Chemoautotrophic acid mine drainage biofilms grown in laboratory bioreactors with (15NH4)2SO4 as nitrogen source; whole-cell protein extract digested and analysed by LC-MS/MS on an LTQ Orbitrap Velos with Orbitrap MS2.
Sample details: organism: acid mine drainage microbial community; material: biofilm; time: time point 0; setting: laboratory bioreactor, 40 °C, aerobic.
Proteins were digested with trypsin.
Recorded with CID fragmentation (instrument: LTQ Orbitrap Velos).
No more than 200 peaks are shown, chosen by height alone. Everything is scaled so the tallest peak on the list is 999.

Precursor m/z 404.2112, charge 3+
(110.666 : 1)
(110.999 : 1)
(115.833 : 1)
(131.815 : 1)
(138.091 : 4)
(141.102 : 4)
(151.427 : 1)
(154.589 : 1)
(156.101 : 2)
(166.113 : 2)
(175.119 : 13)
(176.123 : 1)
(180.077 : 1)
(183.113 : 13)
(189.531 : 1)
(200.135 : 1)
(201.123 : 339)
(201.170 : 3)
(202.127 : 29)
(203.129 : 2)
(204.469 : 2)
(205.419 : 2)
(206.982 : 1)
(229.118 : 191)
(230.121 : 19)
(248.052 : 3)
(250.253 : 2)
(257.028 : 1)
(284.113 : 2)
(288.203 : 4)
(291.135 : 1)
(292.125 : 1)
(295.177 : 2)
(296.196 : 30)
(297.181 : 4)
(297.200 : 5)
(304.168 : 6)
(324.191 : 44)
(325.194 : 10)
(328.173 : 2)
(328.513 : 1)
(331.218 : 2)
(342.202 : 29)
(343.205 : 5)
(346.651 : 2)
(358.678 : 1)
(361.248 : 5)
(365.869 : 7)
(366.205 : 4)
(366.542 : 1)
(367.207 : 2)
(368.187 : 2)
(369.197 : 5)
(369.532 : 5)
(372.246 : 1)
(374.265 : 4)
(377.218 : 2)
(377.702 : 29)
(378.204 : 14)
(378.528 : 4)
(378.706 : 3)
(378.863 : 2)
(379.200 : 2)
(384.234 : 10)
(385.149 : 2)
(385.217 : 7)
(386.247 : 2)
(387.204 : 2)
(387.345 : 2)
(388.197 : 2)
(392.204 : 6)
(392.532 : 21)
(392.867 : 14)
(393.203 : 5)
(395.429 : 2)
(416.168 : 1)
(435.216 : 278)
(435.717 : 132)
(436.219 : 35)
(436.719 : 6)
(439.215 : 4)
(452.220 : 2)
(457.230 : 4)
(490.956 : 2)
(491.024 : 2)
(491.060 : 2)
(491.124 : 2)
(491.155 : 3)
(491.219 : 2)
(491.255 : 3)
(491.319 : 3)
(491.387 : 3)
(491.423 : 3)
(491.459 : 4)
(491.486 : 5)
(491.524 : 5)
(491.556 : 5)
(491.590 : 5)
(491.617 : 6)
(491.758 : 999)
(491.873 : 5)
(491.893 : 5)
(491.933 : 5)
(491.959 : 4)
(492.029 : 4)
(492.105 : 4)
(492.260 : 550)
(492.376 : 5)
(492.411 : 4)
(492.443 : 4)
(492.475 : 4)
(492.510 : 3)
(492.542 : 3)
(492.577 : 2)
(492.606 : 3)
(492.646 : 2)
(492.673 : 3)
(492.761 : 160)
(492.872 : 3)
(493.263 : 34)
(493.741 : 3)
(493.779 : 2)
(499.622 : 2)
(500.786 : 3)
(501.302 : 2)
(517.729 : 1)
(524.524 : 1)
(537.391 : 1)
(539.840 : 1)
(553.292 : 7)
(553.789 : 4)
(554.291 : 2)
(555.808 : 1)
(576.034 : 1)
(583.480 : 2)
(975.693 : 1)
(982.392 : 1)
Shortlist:
  DLLDFFQ[Deamidated]RR | probable, 95%
Mods: deamidation on Q7
Precursor error: -2.0 ppm
Share of listed intensity explained: 67%
Cleavages seen: 7 of 8
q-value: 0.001
Order not fixed by the main ion series: F6-Q7
Peak annotations: 166.113: y2^2 | 175.119: y1 | 176.123: y1 isotope | 201.123: a2 | 202.127: a2 isotope | 203.129: a2 2nd isotope | 229.118: b2 | 230.121: b2 isotope | 304.168: y4^2 | 324.191: b3-H2O | 325.194: b3-H2O isotope | 328.173: y7^3 | 331.218: y2 | 342.202: b3 | 343.205: b3 isotope | 365.869: y8^3 | 366.205: y8^3 isotope | 366.542: y8^3 2nd isotope | 377.702: y5^2 | 378.204: y5^2 isotope | 378.706: y5^2 2nd isotope | 435.216: y6^2 | 435.717: y6^2 isotope | 436.219: y6^2 2nd isotope | 436.719: y6^2 3rd isotope | 439.215: b4-H2O | 457.230: b4 | 491.758: y7^2